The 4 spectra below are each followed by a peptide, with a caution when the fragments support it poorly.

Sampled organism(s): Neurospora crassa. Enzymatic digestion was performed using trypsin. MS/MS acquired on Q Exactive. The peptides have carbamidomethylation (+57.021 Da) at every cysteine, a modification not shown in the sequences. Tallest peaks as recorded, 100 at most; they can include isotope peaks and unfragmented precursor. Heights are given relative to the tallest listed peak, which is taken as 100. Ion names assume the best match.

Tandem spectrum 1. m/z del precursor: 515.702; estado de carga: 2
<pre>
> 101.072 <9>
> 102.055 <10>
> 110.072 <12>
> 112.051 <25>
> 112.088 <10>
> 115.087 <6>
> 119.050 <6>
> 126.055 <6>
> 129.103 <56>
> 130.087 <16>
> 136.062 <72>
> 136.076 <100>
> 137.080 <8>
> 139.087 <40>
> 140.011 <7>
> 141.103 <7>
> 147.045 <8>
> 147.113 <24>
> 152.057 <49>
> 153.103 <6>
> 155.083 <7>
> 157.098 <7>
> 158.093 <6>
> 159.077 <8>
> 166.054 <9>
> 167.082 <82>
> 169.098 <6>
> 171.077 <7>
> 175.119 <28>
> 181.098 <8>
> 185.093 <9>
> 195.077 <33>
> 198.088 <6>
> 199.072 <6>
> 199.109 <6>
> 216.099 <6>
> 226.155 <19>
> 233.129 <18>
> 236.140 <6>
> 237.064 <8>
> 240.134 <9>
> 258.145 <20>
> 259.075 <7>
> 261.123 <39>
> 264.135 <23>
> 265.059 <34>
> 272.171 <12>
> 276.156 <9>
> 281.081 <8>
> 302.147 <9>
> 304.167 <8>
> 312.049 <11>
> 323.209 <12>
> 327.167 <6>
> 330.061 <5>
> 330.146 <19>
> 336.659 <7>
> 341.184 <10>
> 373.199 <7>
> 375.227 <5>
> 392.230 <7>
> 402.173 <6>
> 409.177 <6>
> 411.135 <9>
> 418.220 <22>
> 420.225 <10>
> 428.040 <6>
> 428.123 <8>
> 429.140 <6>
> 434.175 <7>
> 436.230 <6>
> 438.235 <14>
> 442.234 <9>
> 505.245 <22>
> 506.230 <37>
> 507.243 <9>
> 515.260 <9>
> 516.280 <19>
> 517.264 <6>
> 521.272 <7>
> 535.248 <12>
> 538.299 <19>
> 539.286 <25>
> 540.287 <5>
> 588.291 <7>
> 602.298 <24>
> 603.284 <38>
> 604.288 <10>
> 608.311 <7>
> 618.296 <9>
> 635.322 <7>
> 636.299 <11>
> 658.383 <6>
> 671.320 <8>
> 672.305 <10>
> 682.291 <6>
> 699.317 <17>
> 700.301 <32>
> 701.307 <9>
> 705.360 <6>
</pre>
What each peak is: 166.054 -> y1; 281.081 -> y2; 409.177 -> y3; 506.230 -> y4; 603.284 -> y5; 302.147 -> y5^2+; 434.175 -> y7^2+; 261.123 -> b2; 428.123 -> b3; 102.055 -> y1-64; 442.234 -> y4-64; 539.286 -> y5-64; 672.305 -> y6-98; 336.659 -> y6-98^2+; 402.173 -> y7-64^2+; 330.146 -> b3-98; 233.129 -> a2; 323.209 -> int PPK; 341.184 -> int PKD; 438.235 -> int PPKD; 136.076 -> imm(Y); 137.080 -> imm(Y) 13C; 540.287 -> y5-64 13C; 604.288 -> y5 13C
Proposed peptide: YPS[Phospho]PPKDM[Oxidation]
Match probability: 99%
Explained intensity: 28% | Bonds covered: 7 of 7 | Observed mass: 1029.389 Da | Order not fixed by the main ion series: none

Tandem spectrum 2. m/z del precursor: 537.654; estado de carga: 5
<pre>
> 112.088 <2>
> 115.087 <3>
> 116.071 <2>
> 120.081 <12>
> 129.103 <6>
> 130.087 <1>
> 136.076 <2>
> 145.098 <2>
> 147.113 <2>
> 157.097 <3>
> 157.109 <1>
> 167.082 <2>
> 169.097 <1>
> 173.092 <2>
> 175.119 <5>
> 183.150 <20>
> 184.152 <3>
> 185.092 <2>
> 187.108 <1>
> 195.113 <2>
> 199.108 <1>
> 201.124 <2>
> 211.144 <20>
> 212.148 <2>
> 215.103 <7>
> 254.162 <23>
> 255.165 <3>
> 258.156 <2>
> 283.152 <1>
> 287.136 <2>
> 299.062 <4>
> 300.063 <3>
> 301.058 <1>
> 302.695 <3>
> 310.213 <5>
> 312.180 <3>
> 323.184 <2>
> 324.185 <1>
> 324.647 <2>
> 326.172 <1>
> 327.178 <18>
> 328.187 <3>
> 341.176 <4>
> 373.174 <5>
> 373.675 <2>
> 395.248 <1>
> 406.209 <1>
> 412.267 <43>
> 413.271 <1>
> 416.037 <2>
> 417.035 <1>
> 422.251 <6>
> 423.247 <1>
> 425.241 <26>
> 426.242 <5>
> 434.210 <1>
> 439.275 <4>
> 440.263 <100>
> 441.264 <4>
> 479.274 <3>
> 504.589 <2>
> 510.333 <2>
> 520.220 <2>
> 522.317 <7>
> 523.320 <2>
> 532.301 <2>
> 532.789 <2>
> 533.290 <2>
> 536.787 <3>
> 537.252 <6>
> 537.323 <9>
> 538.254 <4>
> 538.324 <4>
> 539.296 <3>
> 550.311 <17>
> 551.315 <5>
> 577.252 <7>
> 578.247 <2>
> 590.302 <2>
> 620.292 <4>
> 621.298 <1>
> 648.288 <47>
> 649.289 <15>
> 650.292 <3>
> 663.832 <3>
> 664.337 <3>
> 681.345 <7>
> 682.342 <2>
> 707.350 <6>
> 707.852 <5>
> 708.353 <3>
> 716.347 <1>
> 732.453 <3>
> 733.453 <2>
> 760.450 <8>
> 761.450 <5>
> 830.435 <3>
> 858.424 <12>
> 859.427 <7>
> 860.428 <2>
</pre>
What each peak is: 175.119 -> y1; 681.345 -> y6; 341.176 -> y6^2+; 173.092 -> b2; 287.136 -> b3; 434.210 -> b4; 157.109 -> y1-18; 145.098 -> a2; 406.209 -> a4; 112.088 -> imm(R-17); 120.081 -> imm(F); 682.342 -> y6 13C
Proposed peptide: TANFLS[Phospho]GSSRPQSSGGFGAIPTNHGR isolated at M+1
Match probability: 15%
Competing matches: TANFLSGSSRPQS[Phospho]SGGFGAIPTNHGR isolated at M+1, 10%; TANFLSGSSRPQSS[Phospho]GGFGAIPTNHGR isolated at M+1, 10%; TANFLSGSS[Phospho]RPQSSGGFGAIPTNHGR isolated at M+1, 5%
Observed mass: 2683.234 Da (M+1 peak)

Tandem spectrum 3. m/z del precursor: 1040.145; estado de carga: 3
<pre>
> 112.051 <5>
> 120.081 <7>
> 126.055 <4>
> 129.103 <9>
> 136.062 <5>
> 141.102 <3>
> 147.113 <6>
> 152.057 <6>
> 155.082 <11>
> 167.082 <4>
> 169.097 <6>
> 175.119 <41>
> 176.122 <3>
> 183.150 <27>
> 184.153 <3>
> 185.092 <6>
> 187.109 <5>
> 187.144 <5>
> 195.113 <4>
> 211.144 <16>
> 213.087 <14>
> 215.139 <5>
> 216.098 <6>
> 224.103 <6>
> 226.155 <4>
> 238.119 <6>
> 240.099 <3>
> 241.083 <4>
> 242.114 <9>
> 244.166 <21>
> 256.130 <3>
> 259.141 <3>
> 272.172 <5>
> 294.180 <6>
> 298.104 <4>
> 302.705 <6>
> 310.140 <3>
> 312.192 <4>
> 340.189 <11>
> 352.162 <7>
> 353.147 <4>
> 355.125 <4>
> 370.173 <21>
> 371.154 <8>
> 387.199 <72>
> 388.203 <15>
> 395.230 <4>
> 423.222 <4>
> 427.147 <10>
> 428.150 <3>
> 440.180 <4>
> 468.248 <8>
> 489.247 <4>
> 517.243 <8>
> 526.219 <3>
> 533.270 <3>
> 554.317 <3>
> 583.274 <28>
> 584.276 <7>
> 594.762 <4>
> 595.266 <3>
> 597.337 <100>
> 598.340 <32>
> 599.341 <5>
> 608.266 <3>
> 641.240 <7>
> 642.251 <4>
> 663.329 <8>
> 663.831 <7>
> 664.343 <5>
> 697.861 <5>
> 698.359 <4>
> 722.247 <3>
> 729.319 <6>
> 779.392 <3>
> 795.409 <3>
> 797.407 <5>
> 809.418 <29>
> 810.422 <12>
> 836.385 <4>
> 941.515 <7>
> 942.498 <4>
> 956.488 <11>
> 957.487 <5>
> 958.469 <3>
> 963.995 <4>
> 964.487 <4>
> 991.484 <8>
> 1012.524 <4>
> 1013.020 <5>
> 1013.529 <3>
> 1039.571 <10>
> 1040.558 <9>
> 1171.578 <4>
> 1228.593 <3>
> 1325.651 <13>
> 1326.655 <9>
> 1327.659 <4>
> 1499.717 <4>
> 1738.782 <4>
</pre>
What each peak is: 175.119 -> y1; 387.199 -> y3; 597.337 -> y5; 809.418 -> y7; 956.488 -> y8; 1171.578 -> y10; 1228.593 -> y11; 1325.651 -> y12; 663.329 -> y12^2+; 1499.717 -> y14; 215.139 -> b2; 312.192 -> b3; 554.317 -> b5; 797.407 -> b7; 370.173 -> y3-17; 294.180 -> b3-18; 779.392 -> b7-18; 187.144 -> a2; 141.102 -> int PA-28; 155.082 -> int PG; 167.082 -> int PS-18; 169.097 -> int PA; 183.150 -> int PI-28; 185.092 -> int PS; 187.109 -> int VS; 211.144 -> int PI; 213.087 -> int DP; 216.098 -> int SQ; 224.103 -> int SPG-18; 238.119 -> int PAS-18; 242.114 -> int SPG; 256.130 -> int PAS; 310.140 -> int PDP; 340.189 -> int PIE; 371.154 -> int PASD; 423.222 -> int PDPI; 468.248 -> int PIEQ; 517.243 -> int PGSQF; 583.274 -> int PIEQD; 120.081 -> imm(F); 176.122 -> y1 13C; 184.153 -> int PI-28 13C; 388.203 -> y3 13C; 584.276 -> int PIEQD 13C; 598.340 -> y5 13C; 599.341 -> y5 13C2; 663.831 -> y12^2+ 13C; 810.422 -> y7 13C; 957.487 -> y8 13C; 1326.655 -> y12 13C; 1327.659 -> y12 13C2
Proposed peptide: LTPIEQDPSS[Phospho]PASDVSSPGSQFPDPIPDR isolated at M+2
Match probability: 55%
Competing matches: LTPIEQDPSSPASDVSS[Phospho]PGSQFPDPIPDR isolated at M+2, 20%; LTPIEQDPSSPAS[Phospho]DVSSPGSQFPDPIPDR isolated at M+2, 15%; LTPIEQDPSSPASDVS[Phospho]SPGSQFPDPIPDR isolated at M+2, 5%
Observed mass: 3117.413 Da (M+2 peak)

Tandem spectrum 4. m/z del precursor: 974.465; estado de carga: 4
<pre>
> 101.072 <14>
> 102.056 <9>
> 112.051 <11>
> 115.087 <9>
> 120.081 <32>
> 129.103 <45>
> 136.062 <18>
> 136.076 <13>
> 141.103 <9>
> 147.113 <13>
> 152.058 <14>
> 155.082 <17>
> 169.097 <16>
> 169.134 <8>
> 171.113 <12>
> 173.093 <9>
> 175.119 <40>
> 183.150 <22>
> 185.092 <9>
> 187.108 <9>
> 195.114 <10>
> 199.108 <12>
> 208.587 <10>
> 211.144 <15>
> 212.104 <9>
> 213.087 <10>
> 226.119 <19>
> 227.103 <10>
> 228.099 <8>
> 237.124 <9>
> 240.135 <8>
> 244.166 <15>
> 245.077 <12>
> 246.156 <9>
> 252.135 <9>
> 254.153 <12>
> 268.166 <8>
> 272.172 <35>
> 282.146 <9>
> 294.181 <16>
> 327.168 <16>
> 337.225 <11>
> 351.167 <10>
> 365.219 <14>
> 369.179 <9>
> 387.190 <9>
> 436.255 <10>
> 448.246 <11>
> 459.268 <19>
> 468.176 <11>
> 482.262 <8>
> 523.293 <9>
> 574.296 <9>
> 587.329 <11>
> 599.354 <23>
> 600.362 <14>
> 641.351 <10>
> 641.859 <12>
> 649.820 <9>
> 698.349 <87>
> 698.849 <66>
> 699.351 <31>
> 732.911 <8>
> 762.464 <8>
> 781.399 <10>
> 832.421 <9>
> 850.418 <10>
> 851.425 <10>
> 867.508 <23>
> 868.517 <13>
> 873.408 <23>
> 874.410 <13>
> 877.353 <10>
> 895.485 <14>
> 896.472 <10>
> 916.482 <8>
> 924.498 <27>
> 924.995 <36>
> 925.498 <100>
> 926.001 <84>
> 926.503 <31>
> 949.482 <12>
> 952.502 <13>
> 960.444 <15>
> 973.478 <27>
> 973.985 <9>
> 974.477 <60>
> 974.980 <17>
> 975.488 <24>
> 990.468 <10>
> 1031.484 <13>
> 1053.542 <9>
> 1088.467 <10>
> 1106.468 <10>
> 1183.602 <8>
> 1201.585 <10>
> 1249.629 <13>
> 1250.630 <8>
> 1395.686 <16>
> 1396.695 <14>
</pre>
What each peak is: 175.119 -> y1; 459.268 -> y4; 574.296 -> y5; 873.408 -> y8; 960.444 -> y9; 1031.484 -> y10; 1201.585 -> y12; 649.820 -> y13^2+; 1395.686 -> y14; 698.349 -> y14^2+; 877.353 -> b8; 1106.468 -> b11; 850.418 -> b9-98; 1249.629 -> b26-98^2+; 102.056 -> imm(E); 698.849 -> y14^2+ 13C; 699.351 -> y14^2+ 13C2; 851.425 -> b9-98 13C; 874.410 -> y8 13C; 1396.695 -> y14 13C
Proposed peptide: S[Phospho]HSLTDGVASAPLESPPVTSPTTSVPPGIASPSDDNGIR isolated at M+1
Match probability: 70%
Competing matches: SHS[Phospho]LTDGVASAPLESPPVTSPTTSVPPGIASPSDDNGIR isolated at M+1, 10%; SHSLT[Phospho]DGVASAPLESPPVTSPTTSVPPGIASPSDDNGIR isolated at M+1, 5%
Observed mass: 3893.831 Da (M+1 peak)